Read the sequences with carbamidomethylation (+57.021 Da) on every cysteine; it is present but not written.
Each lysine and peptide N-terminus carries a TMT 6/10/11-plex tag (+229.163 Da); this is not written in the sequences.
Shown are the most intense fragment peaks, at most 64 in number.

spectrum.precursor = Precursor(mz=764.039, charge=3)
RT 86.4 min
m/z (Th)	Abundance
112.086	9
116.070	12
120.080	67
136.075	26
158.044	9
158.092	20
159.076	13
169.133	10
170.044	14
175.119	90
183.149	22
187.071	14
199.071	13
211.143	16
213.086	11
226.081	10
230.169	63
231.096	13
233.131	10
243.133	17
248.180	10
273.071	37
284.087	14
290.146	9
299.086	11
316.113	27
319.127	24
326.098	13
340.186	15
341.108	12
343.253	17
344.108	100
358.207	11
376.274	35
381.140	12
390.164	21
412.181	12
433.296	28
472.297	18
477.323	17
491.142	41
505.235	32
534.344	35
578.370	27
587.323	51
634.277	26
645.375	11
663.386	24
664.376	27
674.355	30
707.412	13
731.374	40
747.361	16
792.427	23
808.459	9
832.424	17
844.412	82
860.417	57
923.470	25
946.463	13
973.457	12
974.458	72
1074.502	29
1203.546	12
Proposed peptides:
1. IEDSGENLETEPLESQDR | 90%
Share of listed intensity explained: 45%; Backbone bonds with an ion: 16 of 17; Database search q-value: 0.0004; Observed mass: 2289.095 Da
Interpreted peaks:
112.09 immonium R-NH3
158.09 y1-NH3
175.12 y1
230.17 cleaved tag
290.15 y2
340.19 internal-EPL
343.25 b1
472.30 b2
505.24 y4
587.32 b3
634.28 y5
674.36 b4
731.37 b5
747.36 y6
832.42 a6
844.41 y7
860.42 b6
946.46 a7
973.46 y8
974.46 b7
1074.50 y9
1203.55 y10

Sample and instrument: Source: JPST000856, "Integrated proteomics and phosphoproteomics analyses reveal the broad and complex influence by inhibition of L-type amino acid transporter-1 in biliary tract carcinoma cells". Material from Homo sapiens was analysed. Sample details: strain: KKU-100; material: biliary tract cancer cells; extract: whole proteome. The proteins underwent trypsin digestion. Instrument of acquisition: Q Exactive.